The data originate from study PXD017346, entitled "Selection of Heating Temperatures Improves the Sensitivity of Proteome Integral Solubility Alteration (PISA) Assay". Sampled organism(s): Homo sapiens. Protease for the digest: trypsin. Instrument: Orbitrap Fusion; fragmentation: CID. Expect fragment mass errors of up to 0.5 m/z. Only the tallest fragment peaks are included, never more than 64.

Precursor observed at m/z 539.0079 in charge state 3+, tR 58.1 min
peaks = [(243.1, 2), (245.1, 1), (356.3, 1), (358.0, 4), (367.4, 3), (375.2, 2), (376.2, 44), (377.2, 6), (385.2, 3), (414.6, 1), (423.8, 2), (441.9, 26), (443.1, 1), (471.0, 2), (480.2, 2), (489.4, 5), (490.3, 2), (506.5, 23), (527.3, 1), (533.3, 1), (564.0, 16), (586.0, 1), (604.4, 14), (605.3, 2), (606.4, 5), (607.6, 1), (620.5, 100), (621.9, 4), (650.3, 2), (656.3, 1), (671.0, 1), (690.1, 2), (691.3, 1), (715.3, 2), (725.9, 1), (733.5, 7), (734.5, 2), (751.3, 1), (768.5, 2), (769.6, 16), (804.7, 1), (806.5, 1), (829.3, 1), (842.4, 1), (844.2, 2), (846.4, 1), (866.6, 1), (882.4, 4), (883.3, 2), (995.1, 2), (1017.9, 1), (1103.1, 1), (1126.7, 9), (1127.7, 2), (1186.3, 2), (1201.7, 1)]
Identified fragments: 620.5 [b9++]; 376.2 [y1]; 441.9 [b6++]; 506.5 [b7++]; 769.6 [b5]; 564.0 [b8++]; 604.4 [y3]; 1126.7 [b8]; 733.5 [y4]; 377.2 [y1 iso1]; 489.4 [y2]; 882.4 [b6]; 367.4 [y4++]; 385.2 [b5++]; 1127.7 [b8 iso1]; 734.5 [y4 iso1]; 423.8 [y5++]; 605.3 [y3 iso1]; 883.3 [b6 iso1]
Call: [+229.1629]-EALLLLEDIK[+229.1629]
How sure: 0.99
Modifications: a TMT 6/10/11-plex tag on the N-terminus and a TMT 6/10/11-plex tag on K10
Chemical formula: C69[13C]8H133N13[15N]2O21
Monoisotopic mass: 1614.0010 Da
Bonds covered: 5 of 9
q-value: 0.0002
Source protein: Mitochondrial ribonuclease P catalytic subunit (PRORP, O15091)